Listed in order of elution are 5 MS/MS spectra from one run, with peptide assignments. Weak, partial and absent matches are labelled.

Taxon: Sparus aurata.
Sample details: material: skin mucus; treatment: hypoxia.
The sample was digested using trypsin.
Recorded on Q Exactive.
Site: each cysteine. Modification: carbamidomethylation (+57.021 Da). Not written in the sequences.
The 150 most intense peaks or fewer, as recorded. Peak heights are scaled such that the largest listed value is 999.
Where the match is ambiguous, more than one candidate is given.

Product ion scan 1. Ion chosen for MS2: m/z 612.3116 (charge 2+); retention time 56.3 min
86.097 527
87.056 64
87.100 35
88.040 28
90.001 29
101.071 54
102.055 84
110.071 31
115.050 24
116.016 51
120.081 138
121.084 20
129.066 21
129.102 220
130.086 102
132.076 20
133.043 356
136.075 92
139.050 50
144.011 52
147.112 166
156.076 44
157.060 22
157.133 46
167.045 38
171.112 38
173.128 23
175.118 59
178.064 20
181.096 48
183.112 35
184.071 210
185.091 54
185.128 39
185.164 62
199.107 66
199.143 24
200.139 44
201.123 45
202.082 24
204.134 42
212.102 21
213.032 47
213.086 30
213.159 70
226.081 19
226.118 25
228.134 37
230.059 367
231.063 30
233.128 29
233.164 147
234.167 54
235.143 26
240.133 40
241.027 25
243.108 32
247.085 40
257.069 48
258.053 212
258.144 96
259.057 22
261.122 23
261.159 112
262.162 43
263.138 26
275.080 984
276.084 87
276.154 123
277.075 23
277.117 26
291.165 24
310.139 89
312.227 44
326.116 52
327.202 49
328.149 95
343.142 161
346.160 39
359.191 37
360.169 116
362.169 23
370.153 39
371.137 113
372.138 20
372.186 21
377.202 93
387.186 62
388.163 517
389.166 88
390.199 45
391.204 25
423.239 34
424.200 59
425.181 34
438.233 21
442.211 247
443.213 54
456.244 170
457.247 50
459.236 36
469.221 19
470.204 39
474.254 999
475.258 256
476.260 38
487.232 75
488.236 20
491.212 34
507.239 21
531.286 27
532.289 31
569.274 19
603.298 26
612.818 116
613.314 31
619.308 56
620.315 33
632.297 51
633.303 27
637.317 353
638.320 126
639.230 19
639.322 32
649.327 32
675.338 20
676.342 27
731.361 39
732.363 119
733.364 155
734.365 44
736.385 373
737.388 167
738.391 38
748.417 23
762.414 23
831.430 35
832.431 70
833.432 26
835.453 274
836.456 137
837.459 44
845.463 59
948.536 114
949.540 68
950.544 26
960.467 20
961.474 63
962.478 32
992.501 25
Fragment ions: no assignments
Plausible peptides: no peptide assigned
Precursor neutral mass: 1222.609 Da

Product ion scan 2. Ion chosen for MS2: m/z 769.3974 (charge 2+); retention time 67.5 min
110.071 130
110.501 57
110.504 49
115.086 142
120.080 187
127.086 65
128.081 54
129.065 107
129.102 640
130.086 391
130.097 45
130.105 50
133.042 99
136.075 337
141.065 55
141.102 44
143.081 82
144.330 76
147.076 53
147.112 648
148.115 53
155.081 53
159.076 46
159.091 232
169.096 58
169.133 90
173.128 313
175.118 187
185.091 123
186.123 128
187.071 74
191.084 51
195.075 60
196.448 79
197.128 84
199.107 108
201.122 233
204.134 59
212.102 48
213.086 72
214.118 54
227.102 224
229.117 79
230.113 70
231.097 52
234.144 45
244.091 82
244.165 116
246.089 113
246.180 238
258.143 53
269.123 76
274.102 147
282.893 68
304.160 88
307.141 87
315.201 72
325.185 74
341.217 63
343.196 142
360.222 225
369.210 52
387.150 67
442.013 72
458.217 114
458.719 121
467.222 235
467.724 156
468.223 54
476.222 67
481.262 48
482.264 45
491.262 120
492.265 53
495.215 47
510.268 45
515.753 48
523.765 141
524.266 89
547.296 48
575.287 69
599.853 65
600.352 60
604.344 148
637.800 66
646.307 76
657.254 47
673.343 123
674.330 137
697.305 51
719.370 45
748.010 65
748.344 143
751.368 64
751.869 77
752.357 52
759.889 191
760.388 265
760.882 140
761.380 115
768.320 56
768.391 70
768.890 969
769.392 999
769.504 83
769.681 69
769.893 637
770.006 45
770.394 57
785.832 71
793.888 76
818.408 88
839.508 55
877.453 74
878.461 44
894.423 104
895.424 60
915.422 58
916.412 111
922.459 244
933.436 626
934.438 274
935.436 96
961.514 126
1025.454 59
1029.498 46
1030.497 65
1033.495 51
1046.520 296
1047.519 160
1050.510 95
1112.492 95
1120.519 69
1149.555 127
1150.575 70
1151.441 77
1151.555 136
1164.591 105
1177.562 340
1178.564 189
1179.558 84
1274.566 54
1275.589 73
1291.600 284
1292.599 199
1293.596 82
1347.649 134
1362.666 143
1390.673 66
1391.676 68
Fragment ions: no assignments
Plausible peptides: none found
Precursor neutral mass: 1536.780 Da

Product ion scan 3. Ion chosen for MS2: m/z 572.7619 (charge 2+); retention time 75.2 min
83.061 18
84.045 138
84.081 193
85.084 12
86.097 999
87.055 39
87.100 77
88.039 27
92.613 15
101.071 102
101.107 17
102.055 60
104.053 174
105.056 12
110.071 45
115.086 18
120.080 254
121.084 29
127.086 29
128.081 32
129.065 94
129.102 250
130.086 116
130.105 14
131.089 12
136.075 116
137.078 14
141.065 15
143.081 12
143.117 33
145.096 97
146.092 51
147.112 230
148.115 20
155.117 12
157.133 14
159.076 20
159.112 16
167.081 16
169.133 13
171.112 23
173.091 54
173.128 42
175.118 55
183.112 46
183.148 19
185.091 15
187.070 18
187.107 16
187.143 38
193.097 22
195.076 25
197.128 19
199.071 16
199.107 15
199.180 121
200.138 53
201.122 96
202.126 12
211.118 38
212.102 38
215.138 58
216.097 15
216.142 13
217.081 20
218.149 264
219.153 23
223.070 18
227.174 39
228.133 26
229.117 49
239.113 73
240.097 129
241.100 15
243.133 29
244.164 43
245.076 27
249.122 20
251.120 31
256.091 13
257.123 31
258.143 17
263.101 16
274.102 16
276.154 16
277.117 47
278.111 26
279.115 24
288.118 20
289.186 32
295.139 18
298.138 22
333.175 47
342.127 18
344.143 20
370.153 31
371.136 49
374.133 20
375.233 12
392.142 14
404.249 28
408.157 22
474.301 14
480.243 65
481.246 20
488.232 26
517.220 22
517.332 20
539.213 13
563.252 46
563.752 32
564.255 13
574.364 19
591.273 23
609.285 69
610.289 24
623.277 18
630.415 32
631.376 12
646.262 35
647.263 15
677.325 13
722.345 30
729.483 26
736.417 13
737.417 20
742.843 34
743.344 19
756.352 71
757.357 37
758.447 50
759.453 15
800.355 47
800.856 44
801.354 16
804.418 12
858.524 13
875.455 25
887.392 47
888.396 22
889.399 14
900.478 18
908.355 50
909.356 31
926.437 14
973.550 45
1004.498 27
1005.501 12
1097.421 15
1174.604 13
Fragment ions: no assignments
Plausible peptides: no peptide assigned
Precursor neutral mass: 1143.509 Da

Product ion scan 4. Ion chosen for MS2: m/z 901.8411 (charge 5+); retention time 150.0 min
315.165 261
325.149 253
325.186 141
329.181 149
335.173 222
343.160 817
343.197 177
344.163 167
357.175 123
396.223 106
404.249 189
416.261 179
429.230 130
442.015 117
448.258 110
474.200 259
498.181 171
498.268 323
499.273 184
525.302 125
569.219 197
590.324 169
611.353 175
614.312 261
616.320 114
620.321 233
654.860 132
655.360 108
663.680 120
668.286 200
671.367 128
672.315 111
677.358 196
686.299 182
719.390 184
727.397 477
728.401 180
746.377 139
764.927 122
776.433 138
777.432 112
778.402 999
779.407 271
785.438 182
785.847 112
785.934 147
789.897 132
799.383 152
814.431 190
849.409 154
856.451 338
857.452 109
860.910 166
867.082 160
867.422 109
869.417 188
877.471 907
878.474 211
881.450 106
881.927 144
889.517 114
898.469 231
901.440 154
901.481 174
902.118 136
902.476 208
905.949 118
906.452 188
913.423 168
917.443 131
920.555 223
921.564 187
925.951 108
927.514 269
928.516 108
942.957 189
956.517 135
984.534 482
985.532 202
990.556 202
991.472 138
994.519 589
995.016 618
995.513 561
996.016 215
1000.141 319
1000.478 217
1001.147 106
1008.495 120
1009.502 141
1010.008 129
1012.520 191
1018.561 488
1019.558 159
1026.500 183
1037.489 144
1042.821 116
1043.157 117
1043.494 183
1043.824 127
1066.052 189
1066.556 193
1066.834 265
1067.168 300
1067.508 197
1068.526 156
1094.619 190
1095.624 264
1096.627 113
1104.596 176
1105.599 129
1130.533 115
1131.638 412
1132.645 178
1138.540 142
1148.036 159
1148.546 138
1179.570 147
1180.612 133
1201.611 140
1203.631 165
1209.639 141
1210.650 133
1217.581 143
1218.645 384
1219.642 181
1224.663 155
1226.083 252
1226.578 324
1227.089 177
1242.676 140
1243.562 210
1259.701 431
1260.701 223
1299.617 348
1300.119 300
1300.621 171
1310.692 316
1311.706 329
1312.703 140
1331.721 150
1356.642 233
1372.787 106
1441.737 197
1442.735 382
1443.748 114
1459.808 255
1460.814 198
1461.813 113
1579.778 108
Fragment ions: no assignments
Plausible peptides: none found
Precursor neutral mass: 4504.169 Da

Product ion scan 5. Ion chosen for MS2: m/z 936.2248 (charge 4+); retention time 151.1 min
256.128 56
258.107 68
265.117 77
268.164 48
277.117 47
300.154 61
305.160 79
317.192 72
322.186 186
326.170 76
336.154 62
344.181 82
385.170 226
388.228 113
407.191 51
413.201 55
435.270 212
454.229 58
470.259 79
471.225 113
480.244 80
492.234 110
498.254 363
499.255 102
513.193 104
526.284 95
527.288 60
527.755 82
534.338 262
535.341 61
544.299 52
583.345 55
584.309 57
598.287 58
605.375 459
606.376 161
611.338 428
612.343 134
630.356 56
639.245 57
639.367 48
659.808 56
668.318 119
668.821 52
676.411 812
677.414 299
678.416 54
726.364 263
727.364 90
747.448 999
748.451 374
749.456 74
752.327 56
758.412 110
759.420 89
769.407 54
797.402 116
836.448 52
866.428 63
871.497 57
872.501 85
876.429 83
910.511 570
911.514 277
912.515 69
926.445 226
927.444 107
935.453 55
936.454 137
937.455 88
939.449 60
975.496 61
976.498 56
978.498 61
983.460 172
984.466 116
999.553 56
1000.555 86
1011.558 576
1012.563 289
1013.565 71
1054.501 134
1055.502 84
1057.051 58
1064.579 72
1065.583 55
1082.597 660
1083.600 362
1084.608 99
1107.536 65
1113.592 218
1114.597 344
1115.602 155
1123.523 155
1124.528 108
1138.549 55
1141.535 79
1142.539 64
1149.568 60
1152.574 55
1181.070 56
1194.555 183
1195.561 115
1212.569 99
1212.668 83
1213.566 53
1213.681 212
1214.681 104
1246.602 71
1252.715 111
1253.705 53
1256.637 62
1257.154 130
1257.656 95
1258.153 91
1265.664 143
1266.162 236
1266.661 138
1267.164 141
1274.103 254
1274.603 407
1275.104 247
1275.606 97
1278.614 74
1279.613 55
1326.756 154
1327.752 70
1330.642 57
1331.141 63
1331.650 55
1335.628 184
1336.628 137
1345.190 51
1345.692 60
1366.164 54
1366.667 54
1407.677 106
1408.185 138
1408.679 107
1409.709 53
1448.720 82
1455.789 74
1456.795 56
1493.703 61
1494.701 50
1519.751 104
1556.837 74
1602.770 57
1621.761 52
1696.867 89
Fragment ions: 747.448: y7 | 676.411: y6 | 1082.597: y10 | 1011.558: y9 | 910.511: y8 | 605.375: y5 | 611.338: b6 | 1274.603: b25^2+i | 748.451: y7+i | 498.254: b5 | 1083.600: y10+i | 677.414: y6+i | 1012.563: y9+i | 911.514: y8+i | 726.364: b7 | 534.338: y4 | 1274.103: b25^2 | 1275.104: b25^2+2i | 1266.162: y23^2+i | 926.445: b9 | 385.170: b4 | 435.270: y3 | 322.186: y2 | 1194.555: b13-H2O | 983.460: b10 | 606.376: y5+i | 1123.523: b12-H2O | 1265.664: y23^2 | 1267.164: y23^2+3i | 1266.661: y23^2+2i | 1408.185: b28-H2O^2+i | 612.343: b6+i | 1054.501: b11 | 797.402: b8 | 984.466: b10+i | 1195.561: b13-H2O+i | 471.225: internal-PLME | 1124.528: b12-H2O+i | 1408.679: b28-H2O^2+2i | 927.444: b9+i | 1407.677: b28-H2O^2 | 499.255: b5+i | 1084.608: y10+2i | 1212.569: b13 | 1275.606: b25^2+3i | 727.364: b7+i | 1696.867: y16 | 1055.502: b11+i | 480.244: b5-H2O | 470.259: a5 | 1141.535: b12 | 305.160: y2-NH3 | 265.117: internal-TY | 749.456: y7+2i | 1064.579: y10-H2O | 1013.565: y9+2i | 912.515: y8+2i | 258.107: internal-AEG | 1142.539: b12+i | 1331.141: b26^2+i | 336.154: internal-ATY | 300.154: internal-IDA | 535.341: y4+i | 584.309: internal-PLMEL | 1330.642: b26^2 | 1181.070: b23^2 | 256.128: b3 | 583.345: a6 | 1331.650: b26^2+2i | 1065.583: y10-H2O+i | 1366.164: b27^2 | 678.416: y6+2i | 1366.667: b27^2+i | 769.407: a8 | 1213.566: b13+i | 407.191: internal-ATYA
Plausible peptides:
1. PSAELIDAEGASAPLMELLHSNNEGIATYAAAVLFR (highly likely)
Mass error: -0.5 ppm
Precursor neutral mass: 3740.870 Da
Residues whose order the peaks leave open: P1-A3, P14-H20, S21-N23, E24-G25, F35-R36